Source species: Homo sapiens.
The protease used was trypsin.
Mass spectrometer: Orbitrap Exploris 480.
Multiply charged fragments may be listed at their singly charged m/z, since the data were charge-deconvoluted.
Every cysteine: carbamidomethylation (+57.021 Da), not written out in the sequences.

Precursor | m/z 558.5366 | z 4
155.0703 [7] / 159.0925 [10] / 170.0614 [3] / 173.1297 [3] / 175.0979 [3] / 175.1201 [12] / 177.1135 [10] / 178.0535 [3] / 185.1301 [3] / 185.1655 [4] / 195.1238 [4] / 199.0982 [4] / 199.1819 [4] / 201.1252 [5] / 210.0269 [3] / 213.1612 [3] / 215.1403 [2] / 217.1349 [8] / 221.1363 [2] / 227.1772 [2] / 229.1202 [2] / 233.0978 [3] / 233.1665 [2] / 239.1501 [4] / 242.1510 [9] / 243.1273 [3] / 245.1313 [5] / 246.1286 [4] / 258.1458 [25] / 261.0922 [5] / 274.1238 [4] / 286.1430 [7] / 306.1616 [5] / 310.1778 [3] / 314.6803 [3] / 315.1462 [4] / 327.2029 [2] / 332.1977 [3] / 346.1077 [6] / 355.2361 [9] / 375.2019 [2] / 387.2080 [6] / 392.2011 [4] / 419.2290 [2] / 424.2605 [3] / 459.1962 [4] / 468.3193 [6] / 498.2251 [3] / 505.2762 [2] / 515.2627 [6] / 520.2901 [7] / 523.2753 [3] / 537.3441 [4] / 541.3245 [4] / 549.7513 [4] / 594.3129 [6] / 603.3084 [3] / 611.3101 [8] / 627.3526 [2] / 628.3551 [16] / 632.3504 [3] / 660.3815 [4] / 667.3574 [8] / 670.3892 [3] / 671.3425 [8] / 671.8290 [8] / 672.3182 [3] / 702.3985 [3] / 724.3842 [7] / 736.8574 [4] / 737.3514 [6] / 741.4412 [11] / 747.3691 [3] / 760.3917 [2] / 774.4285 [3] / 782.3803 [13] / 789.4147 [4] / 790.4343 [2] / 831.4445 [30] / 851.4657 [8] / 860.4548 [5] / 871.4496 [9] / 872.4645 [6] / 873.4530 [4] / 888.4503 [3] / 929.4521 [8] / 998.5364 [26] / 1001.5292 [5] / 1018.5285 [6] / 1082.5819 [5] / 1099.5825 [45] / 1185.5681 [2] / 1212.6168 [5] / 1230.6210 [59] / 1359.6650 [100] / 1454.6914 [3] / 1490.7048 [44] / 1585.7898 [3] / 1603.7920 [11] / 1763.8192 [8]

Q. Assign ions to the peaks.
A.
175.1201  y1
199.1819  internal LL-CO
227.1772  internal LL
233.0978  internal MT
242.1510  b2
245.1313  internal LM
246.1286  internal LC-CO
261.0922  internal ME
274.1238  internal LC
355.2361  b3
387.2080  internal LLC
468.3193  b4
594.3129  y5
628.3551  b5
671.8290  y11-NH3++
736.8574  y12-H2O++
737.3514  y12-NH3++
741.4412  b6
851.4657  y7
998.5364  y8
1001.5292  b8
1099.5825  y9
1212.6168  y10-H2O
1230.6210  y10
1359.6650  y11
1490.7048  y12
1585.7898  y13-H2O
1603.7920  y13
1763.8192  y14

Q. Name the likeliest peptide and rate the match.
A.
1. IQLLCLMEMTFTRPANHR (very high)

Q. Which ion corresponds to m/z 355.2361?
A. The peak at m/z 355.2361 is the ion b3, which here means the first 3 residues (IQL), charge 1+.